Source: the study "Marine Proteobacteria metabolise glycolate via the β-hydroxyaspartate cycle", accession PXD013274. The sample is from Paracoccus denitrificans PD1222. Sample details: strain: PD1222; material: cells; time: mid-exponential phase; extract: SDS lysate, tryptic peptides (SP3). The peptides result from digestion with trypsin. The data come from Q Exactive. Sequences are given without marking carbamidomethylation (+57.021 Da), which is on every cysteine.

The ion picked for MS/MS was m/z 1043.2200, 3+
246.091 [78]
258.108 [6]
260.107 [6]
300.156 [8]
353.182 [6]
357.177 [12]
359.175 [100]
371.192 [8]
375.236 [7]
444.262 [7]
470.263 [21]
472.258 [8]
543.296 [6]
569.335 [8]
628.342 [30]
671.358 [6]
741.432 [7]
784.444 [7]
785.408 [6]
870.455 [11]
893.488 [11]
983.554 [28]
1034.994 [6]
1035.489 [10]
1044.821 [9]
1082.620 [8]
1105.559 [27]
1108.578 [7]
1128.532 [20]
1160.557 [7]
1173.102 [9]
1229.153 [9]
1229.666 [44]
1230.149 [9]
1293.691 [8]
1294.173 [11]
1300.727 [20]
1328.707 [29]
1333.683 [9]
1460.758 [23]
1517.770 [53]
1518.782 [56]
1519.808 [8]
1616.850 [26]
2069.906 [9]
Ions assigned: b2 (246.091) | internal EQ (258.108) | b3 (359.175) | y3 (375.236) | a4 (444.262) | b4 (472.258) | b5 (543.296) | b6 (671.358) | b7 (784.444) | y8 (893.488) | y10 (1105.559) | y23++ (1229.153) | y25++ (1328.707) | y12 (1333.683) | y14 (1518.782)
Shortlist:
1. MNLIAQLEAEQIAALGKDIPDFKAGDTVR [strong, 90%]
Modifications: none; Molecular formula: C137H227N37O44S; Calculated monoisotopic mass: 3126.6383 Da; Bonds covered: 11 of 28
Further peaks fit a co-eluting peptide: LGAEVVGCAFVIELPELGGR (2+), giving b4 (371.192) | b5 (470.263) | b6 (569.335) | y6 (628.342) | y9 (983.554) | y10 (1082.620) | y12 (1300.727) | y13 (1460.758) | y15 (1616.850)